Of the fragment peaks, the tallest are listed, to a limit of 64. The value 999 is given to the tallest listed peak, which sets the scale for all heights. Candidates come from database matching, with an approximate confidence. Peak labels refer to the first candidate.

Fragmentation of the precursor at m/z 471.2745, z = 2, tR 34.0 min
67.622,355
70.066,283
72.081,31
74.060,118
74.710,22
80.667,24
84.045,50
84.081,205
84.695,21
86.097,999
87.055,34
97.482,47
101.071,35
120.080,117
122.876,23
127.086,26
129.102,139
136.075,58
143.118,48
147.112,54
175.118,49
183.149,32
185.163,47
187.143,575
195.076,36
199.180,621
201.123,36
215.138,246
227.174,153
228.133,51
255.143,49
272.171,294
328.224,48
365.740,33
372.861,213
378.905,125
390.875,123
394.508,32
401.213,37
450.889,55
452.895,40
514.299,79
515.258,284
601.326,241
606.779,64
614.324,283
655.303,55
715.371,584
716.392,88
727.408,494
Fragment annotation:
  175.118 y1
  272.171 y2
  401.213 y3
  514.299 y4
  601.326 y5
  715.371 y6
  227.174 b2
  255.143 y2-NH3
  199.180 a2
  201.123 internal-SI
  228.133 internal-LN
  70.066 P immonium
  84.045 E-H2O immonium
  86.097 L/I immonium
  87.055 N immonium
Peptide candidates: {"LLNSIEPR": "99%"}
Modified residues: none | Molecular formula: C41H72N12O13 | Monoisotopic mass: 940.5342 Da | Explained intensity: 46% | Backbone bonds with an ion: 6 of 7 | Protein's organism: Paramecium tetraurelia | Residues whose order the peaks leave open: none

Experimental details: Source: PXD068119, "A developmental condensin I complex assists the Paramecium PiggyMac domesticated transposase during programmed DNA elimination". The specimen is from Paramecium tetraurelia. The protein sample was treated with trypsin for digestion. Run on timsTOF Pro 2.